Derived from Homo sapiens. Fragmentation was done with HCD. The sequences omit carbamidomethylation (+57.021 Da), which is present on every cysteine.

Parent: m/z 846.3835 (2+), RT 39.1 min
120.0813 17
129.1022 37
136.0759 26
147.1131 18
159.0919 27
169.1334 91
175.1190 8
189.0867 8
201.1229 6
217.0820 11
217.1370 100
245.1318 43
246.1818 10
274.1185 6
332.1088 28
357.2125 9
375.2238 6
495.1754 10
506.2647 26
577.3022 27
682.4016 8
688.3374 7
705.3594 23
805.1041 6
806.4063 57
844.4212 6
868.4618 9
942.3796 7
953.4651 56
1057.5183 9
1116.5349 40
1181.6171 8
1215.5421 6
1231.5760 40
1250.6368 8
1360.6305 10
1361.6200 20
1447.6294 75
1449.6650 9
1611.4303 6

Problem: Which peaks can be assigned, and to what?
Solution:
y1 +K: 147.1131
y2 +V: 246.1818
y3 +E: 375.2238
y4 +M: 506.2647
y5 +A: 577.3022
y6 +Q: 705.3594
y7 +T: 806.4063
y8 +F: 953.4651
y9 +Y: 1116.5349
y10 +D: 1231.5760
y12 +SE: 1447.6294
b2 +LM: 245.1318
y1-H2O: 129.1022
y3-H2O: 357.2125
y6-NH3: 688.3374
a2: 217.1370
internal SE-CO: 189.0867
internal SE: 217.0820
internal SED: 332.1088
internal SEDY: 495.1754
F immonium: 120.0813
Y immonium: 136.0759

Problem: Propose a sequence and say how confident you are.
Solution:
#1 LMSEDYFTQAMEVK 0.99

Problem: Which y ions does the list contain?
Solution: y1, y2, y3, y4, y5, y6, y7, y8, y9, y10 and y12.

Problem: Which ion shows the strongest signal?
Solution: What appears at m/z 217.1370 is a2, namely the first 2 residues (LM), charge 1+, minus CO.